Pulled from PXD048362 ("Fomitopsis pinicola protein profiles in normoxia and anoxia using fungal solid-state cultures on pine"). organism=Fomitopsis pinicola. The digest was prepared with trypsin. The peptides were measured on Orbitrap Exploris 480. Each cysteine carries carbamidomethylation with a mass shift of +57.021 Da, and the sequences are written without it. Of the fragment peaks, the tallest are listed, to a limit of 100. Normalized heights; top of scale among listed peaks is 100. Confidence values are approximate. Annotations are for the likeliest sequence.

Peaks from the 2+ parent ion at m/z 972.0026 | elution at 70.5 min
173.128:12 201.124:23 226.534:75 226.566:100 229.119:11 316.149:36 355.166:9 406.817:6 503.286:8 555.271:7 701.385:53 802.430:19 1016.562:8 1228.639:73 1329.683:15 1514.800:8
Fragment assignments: [(173.128, "a2"), (201.124, "b2"), (229.119, "int. LD"), (316.149, "b3"), (503.286, "y4"), (701.385, "y6"), (802.430, "y7"), (1016.562, "y9"), (1228.639, "y11"), (1329.683, "y12")]
Best match: SLDLGQTPDLTTPTDQLK
Posterior probability: 90%
PTMs: none
Monoisotopic mass: 1941.9895 Da
Mass error: +0.6 ppm
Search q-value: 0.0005
Neutral mass: 1941.991 Da
Termini: one end was not made by the enzyme
Residues the ladder does not order: S1-L2, L4-Q6, P8-D9, L10-T11, P13-T14, D15-K18